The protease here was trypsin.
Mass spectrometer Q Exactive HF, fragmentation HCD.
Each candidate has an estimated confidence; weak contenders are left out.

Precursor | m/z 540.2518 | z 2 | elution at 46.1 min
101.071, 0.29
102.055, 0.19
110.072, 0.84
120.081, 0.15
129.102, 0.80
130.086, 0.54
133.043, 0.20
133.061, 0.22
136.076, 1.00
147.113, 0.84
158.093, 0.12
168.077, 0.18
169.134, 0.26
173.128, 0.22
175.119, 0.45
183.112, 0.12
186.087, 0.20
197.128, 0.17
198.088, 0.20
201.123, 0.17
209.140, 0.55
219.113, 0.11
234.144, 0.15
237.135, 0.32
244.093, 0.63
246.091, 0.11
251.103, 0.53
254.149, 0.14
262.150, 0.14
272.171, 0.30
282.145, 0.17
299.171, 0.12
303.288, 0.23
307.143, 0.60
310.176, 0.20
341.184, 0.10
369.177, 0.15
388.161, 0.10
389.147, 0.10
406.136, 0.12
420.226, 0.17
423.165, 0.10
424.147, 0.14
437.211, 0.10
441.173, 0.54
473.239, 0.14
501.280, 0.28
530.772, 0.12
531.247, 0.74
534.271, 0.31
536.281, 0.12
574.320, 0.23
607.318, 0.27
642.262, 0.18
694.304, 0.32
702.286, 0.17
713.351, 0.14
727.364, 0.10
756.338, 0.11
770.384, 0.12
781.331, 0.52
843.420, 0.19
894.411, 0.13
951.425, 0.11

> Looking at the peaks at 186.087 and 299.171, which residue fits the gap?
Gap 113.084: leucine or isoleucine (L/I), residue mass 113.084.

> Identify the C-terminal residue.
K, that is, lysine.

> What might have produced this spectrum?
* QGLSC(cam)NLC(cam)K	0.99

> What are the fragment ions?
{"y1": 147.113, "y2": 307.143, "y3": 420.226, "y4": 534.271, "y5": 694.304, "y6": 781.331, "y7": 894.411, "b2": 186.087, "b3": 299.171, "y1-18": 129.102, "y1-17": 130.086, "b2-18": 168.077, "b3-17": 282.145, "b4-17": 369.177, "b6-18": 642.262, "b7-17": 756.338, "a1": 101.071, "a2": 158.093, "precursor-18^2": 531.247, "imm C(cam)": 133.043}
Probable co-eluting peptide: HVEAVAYYK, 2+, precursor 540.28. Ions: b2 237.135, y2 310.176, b4 437.211, y3 473.239, b5 536.281, b6 607.318, b7 770.384, y7 843.420